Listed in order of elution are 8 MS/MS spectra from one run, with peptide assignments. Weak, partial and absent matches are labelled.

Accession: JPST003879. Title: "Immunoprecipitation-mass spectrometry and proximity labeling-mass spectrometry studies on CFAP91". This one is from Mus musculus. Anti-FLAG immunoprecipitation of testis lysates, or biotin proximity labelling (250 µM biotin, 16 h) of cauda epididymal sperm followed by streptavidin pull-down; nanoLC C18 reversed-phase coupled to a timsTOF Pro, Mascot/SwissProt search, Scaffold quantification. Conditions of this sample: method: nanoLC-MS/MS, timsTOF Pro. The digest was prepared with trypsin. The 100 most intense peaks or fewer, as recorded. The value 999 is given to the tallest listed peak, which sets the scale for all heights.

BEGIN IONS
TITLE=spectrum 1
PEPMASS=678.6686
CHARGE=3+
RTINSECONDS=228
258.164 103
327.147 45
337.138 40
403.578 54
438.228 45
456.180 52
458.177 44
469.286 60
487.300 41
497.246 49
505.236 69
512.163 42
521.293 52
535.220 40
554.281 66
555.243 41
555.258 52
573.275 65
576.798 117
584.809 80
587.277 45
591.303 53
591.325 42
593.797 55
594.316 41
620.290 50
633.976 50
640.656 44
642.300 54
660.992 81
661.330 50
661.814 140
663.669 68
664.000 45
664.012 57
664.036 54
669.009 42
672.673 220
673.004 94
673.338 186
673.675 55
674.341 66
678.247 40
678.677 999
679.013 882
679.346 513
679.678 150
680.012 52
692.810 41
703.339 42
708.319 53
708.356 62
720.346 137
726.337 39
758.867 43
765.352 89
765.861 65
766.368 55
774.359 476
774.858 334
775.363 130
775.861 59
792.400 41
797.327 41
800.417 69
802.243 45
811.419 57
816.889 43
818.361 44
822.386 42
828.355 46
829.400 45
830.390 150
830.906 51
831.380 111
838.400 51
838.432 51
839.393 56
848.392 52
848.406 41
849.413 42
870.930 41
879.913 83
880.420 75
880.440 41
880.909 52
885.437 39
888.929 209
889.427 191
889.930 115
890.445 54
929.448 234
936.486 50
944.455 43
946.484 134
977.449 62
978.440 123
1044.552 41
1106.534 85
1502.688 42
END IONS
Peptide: (cam)-SLTKPETDKEQESEVEK, probability 0.65; something unlisted, probability 0.35
Fragment annotation:
591.30 y5
720.35 y6
848.41 y7
977.45 y8
774.36 y13^2
838.40 y14^2
888.93 y15^2
929.45 b8
593.80 b10^2
830.39 b14^2
879.91 b15^2
944.46 b16^2
831.38 y7-NH3
765.35 y13-H2O^2
829.40 y14-H2O^2
936.49 y16-H2O^2
469.29 b4-H2O
584.81 b10-H2O^2
870.93 b15-H2O^2
672.67 parent-H2O^3
673.00 parent-H2O^3 13C
673.34 parent-H2O^3 13C2
673.68 parent-H2O^3 13C3
765.86 y13-H2O^2 13C
766.37 y13-H2O^2 13C2
774.86 y13^2 13C
775.36 y13^2 13C2
775.86 y13^2 13C3
849.41 y7 13C
880.42 b15^2 13C
889.43 y15^2 13C
889.93 y15^2 13C2

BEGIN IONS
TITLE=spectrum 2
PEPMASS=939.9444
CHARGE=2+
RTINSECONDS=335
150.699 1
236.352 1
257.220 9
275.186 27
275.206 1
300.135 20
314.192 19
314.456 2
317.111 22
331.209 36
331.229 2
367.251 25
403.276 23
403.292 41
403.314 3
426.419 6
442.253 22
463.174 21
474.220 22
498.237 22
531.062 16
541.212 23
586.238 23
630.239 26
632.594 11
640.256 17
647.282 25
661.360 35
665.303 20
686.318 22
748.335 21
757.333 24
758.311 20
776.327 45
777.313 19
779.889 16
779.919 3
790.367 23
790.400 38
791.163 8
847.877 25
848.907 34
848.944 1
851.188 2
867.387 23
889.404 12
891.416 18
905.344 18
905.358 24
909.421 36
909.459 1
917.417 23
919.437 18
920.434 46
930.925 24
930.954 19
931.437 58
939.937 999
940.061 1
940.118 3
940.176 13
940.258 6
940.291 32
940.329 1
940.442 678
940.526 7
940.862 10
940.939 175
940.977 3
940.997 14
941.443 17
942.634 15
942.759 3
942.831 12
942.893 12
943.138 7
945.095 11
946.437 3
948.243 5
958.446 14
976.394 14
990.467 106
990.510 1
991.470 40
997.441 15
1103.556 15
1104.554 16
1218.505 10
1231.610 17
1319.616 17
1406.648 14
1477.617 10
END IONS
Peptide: IAEC(cam)SSQLAEEEE(cam)KAK, probability 0.15; IAEC(cam)SSQLAEEE(cam)EKAK, probability 0.15; IAEC(cam)SSQLAEEEEK(cam)AK, probability 0.10; something unlisted, probability 0.60
Positional isomers that this scan does not fully resolve.
Fragment annotation for the first candidate:
661.36 y5
790.40 y6
919.44 y7
990.47 y8
1103.56 y9
1231.61 y10
847.88 y14^2
776.33 b7
889.40 b8
1218.51 b11
758.31 b7-H2O
930.93 parent-H2O^2
931.44 parent-NH3^2
939.94 parent^2
991.47 y8 13C
1104.55 y9 13C

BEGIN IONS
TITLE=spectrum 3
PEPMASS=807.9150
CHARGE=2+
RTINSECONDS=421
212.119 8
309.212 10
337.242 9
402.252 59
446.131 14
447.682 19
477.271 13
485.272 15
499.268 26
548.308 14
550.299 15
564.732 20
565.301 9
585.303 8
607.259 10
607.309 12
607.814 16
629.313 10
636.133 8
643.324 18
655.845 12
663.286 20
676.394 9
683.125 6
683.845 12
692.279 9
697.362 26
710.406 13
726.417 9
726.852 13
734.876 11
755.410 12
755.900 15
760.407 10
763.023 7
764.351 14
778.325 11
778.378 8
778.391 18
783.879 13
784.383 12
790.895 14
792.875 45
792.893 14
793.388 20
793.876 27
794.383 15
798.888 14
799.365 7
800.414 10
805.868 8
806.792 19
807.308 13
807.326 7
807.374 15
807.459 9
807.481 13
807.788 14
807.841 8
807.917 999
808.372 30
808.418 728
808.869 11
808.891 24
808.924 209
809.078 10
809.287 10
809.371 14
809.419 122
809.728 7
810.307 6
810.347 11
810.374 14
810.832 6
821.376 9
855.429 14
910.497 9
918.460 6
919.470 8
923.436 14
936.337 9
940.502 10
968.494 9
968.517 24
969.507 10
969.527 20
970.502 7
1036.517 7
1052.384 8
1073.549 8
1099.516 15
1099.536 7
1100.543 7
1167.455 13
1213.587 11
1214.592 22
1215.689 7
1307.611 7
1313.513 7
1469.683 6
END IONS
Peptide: none found

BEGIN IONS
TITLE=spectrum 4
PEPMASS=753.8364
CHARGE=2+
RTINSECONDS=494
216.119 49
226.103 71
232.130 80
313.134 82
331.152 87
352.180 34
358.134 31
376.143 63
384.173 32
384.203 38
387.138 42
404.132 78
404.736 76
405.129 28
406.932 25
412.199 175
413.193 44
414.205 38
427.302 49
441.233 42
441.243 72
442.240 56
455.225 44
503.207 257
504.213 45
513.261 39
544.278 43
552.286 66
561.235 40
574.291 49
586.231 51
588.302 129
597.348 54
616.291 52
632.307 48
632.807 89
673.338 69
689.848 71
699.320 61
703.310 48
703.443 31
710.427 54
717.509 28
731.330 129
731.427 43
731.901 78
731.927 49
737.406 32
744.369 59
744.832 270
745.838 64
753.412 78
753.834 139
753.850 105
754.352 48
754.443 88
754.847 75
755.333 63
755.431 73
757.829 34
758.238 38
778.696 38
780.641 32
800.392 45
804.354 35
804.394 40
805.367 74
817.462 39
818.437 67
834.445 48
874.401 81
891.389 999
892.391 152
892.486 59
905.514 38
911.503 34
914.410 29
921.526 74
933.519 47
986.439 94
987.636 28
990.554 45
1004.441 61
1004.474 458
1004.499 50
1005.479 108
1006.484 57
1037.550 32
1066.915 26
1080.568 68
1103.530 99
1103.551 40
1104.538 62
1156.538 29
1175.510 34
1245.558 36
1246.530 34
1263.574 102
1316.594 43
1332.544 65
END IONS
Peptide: (cam)-DAC(cam)VISSEFHER, probability 0.25; D(cam)AC(cam)VISSEFHER, probability 0.10; something unlisted, probability 0.65
Positional isomers that this scan does not fully resolve.
Fragment annotation for the first candidate:
804.35 y6
891.39 y7
1004.47 y8
1103.55 y9
552.29 y9^2
1263.57 y10
404.13 b3
703.31 b6
1332.54 b11
699.32 y5-H2O
1245.56 y10-H2O
1246.53 y10-NH3
1316.59 y11-H2O
744.83 parent-H2O^2
753.83 parent^2
892.39 y7 13C
1005.48 y8 13C
1006.48 y8 13C2

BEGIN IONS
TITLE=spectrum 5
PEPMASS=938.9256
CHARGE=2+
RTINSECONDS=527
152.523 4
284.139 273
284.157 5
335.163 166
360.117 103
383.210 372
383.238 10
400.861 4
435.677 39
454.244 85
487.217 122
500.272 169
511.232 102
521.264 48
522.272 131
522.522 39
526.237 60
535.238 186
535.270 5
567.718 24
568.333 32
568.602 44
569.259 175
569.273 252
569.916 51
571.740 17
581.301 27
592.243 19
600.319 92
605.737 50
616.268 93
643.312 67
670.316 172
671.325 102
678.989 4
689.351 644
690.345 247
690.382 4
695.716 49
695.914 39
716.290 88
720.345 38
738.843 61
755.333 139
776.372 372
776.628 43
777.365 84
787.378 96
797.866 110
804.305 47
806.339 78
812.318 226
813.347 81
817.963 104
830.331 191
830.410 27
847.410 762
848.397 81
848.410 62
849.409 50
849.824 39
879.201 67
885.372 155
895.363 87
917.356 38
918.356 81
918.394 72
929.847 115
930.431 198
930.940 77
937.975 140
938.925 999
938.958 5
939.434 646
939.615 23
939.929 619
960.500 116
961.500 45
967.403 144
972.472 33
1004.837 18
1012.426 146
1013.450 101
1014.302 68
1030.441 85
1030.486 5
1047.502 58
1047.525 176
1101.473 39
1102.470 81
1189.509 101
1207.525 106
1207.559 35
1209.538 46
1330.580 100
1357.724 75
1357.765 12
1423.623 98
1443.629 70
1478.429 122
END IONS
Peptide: (cam)-PEVADTC(cam)SLASPASVC(cam)R, probability 0.55; PE(cam)VADTC(cam)SLASPASVC(cam)R, probability 0.10; something unlisted, probability 0.35
Positional isomers that this scan does not fully resolve.
Fragment annotation for the first candidate:
689.35 y6
776.37 y7
847.41 y8
960.50 y9
1047.53 y10
1207.56 y11
1423.62 y13
569.26 b5
670.32 b6
830.33 b7
917.36 b8
1030.44 b9
1101.47 b10
1443.63 b14
1030.49 y10-NH3
738.84 y14-H2O^2
812.32 b7-H2O
1012.43 b9-H2O
930.43 parent-NH3^2
938.93 parent^2
671.33 b6 13C
848.41 y8 13C
849.41 y8 13C2
930.94 parent-NH3^2 13C
939.43 parent^2 13C
939.93 parent^2 13C2
961.50 y9 13C

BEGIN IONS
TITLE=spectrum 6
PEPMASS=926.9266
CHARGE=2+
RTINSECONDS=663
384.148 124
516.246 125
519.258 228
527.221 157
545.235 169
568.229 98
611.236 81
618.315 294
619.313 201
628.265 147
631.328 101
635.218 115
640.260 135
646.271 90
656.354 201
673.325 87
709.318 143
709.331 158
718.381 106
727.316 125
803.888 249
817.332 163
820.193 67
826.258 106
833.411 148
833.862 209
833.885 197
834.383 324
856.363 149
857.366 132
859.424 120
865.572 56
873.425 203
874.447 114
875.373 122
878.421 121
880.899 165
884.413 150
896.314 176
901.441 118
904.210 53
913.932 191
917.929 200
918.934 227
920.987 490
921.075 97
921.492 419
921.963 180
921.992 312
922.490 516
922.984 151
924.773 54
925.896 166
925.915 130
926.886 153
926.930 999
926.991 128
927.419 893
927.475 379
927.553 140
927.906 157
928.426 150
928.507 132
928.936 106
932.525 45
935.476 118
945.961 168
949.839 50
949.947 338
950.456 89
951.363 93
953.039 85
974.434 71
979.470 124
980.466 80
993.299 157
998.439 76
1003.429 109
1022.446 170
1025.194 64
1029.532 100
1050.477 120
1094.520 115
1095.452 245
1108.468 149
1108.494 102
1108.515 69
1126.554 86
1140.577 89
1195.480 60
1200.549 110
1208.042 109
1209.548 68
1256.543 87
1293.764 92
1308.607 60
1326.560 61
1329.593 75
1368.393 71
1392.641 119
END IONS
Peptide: SVGDGETVEFDVVEGE(cam)K, probability 0.20; SVGDGETVEFDVVE(cam)GEK, probability 0.20; something unlisted, probability 0.60
Positional isomers that this scan does not fully resolve.
Fragment annotation for the first candidate:
618.32 y5
979.47 y8
1108.52 y9
1308.61 y11
833.89 y15^2
646.27 b7
527.22 b6-H2O
628.27 b7-H2O
727.32 b8-H2O
856.36 b9-H2O
1003.43 b10-H2O
917.93 parent-H2O^2
926.93 parent^2
619.31 y5 13C
834.38 y15^2 13C
857.37 b9-H2O 13C
980.47 y8 13C

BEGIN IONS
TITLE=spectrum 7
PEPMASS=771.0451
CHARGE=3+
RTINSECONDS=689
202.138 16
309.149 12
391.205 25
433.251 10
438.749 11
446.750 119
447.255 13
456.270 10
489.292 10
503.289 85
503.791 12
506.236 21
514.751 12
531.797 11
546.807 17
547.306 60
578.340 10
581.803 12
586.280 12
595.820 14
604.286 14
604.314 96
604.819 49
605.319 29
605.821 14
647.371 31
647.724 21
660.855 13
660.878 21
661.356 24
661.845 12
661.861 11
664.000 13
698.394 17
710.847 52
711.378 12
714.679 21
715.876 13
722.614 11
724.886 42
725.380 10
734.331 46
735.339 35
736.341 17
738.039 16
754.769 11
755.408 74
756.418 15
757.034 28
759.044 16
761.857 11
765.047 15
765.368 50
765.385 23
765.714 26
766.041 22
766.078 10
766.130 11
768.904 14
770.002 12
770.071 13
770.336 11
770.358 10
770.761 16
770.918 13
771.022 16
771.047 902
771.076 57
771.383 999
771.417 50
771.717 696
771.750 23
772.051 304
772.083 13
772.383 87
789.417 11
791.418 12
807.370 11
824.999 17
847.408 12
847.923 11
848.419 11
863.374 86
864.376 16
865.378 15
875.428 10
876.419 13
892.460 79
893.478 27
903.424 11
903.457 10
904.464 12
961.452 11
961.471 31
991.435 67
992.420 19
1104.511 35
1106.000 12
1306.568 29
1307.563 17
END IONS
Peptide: (cam)-IRELEGHISDLQEDLDSER, probability 0.55; something unlisted, probability 0.45
Fragment annotation:
734.33 y6
863.37 y7
991.44 y8
1104.51 y9
1306.57 y11
807.37 y14^2
698.39 b5
755.41 b6
892.46 b7
604.31 b10^2
660.86 b11^2
724.89 b12^2
789.42 b13^2
903.46 b15^2
875.43 b7-NH3
715.88 b12-H2O^2
765.05 parent-H2O^3
765.37 parent-NH3^3
771.05 parent^3
604.82 b10^2 13C
605.32 b10^2 13C2
605.82 b10^2 13C3
735.34 y6 13C
736.34 y6 13C2
765.39 parent-H2O^3 13C
765.71 parent-H2O^3 13C2
771.38 parent^3 13C
771.72 parent^3 13C2
772.05 parent^3 13C3
864.38 y7 13C
865.38 y7 13C2
1307.56 y11 13C

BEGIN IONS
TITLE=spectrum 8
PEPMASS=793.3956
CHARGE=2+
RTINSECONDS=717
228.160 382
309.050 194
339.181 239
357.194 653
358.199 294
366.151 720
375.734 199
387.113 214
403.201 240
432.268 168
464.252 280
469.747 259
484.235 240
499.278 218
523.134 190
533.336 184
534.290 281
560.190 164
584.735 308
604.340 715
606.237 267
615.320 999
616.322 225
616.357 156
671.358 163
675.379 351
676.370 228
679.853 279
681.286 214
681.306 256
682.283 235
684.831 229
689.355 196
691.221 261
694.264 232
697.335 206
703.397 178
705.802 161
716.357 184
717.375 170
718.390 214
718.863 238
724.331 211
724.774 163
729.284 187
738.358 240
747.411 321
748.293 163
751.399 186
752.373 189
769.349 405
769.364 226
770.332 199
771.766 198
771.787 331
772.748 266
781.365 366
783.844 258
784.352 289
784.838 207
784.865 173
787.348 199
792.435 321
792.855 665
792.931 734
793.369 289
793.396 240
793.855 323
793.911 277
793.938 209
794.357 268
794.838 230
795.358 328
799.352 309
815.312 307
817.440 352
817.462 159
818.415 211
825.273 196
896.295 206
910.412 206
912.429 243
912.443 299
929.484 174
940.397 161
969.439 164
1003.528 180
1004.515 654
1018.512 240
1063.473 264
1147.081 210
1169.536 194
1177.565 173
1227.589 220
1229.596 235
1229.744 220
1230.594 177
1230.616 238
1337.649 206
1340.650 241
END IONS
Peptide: NLEPEWAAAATE(cam)VK, probability 0.30; something unlisted, probability 0.70
Fragment annotation:
604.34 y5
675.38 y6
817.44 y8
1003.53 y9
1229.60 y11
615.32 y11^2
769.35 b6
1340.65 y12-H2O
793.40 parent^2
1230.59 y11 13C